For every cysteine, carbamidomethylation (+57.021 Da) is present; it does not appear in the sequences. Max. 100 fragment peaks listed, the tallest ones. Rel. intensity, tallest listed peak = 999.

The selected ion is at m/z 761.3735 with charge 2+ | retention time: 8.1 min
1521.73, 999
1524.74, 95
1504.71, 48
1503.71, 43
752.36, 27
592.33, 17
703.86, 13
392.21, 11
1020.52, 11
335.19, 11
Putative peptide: DKEENSQVSLGTSK
How sure: 90%
Modified residues: none | Theoretical neutral mass: 1520.7318 Da | Error: +0.4 ppm | Cleavages seen: 5 of 13 | Protein: DNA topoisomerase 1 (TOP1, P04786)
Annotated peaks: p = 1521.73, y6 = 592.33, y13²⁺ = 703.86, y4 = 392.21, y10 = 1020.52, y3 = 335.19

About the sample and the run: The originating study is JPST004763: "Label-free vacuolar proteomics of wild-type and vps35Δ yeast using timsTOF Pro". The specimen is from Saccharomyces cerevisiae. Recorded for this sample: strain: BY4741; material: isolated vacuoles; genotype: vps35 deletion; time: stationary phase. Protease used: trypsin. Spectrometer: timsTOF Pro.